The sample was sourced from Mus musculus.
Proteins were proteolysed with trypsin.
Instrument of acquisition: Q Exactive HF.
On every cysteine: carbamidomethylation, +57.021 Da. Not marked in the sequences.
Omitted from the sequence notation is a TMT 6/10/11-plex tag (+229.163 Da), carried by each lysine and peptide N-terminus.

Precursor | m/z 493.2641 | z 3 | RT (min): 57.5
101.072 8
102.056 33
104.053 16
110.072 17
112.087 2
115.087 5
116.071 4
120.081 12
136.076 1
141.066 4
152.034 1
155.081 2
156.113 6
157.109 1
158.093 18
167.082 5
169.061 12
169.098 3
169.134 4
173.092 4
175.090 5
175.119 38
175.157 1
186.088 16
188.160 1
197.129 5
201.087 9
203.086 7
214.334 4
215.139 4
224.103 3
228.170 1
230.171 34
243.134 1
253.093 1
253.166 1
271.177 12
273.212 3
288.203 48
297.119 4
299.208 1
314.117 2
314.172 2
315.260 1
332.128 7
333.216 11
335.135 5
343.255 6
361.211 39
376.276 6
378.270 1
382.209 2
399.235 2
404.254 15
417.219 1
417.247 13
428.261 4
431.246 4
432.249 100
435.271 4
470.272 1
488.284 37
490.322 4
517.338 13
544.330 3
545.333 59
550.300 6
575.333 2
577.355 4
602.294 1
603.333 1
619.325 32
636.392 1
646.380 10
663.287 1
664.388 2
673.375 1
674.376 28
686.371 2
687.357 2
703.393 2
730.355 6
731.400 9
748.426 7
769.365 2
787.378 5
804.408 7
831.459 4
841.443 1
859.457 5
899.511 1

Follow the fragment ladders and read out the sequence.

The 3+ precursor ion, m/z 493.2641, has neutral mass 1476.770 Da.

y ions, from the C-terminus, starting at water plus a proton (19.018):
y1 175.119: +156.101 = R
y2 288.203: +113.084 = L/I
y3 417.247: +129.044 = E
y4 488.284: +71.037 = A
y5 619.325: +131.041 = M
y7 804.408: +185.083 = possibly A + N, or G + Q
End of the y ladder to MH+: 673.37 = an unresolved gap

From the N-terminus, the b series, with one proton (1.007) as its origin:
b1 361.211: +360.204 = M with the terminal +229.16
b2 432.249: +71.038 = A
b3 545.333: +113.084 = L/I
b4 674.376: +129.043 = E
b5 731.400: +57.024 = G
b6 859.457: +128.057 = Q

Assigned peptide MALEGQMAELR, theoretical mass 1476.763 Da. The masses do not tell L from I, so that choice is not read from the ladders.

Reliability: near certain
Peaks accounted for: imm(Q) at 101.072; imm(E) at 102.056; imm(M) at 104.053; imm(R-NH3) at 112.087; y1-H2O at 157.109; y1-NH3 at 158.093; int. AE-CO at 173.092; int. MA-CO at 175.090; y1 at 175.119; int. GQ at 186.088; int. AE at 201.087; int. MA at 203.086; int. LE-CO at 215.139; whole tag at 230.171; int. LE at 243.134; y2-NH3 at 271.177; y2 at 288.203; int. MAE-H2O at 314.117; int. ALE at 314.172; int. MAE at 332.128; a1 at 333.216; b1 at 361.211; y3-H2O at 399.235; a2 at 404.254; y3 at 417.247; b2 at 432.249; y4-H2O at 470.272; y4 at 488.284; a3 at 517.338; b3 at 545.333; y5-NH3 at 602.294; y5 at 619.325; a4 at 646.380; b4 at 674.376; y6-NH3 at 730.355; b5 at 731.400; y7-NH3 at 787.378; y7 at 804.408; a6 at 831.459; b6-H2O at 841.443; b6 at 859.457
Likely co-fragmented peptide: IFSSEHDIFR [z=3] - y3 at 435.271; b2 at 490.322; y4 at 550.300; b3 at 577.355; b4 at 664.388; y5 at 687.357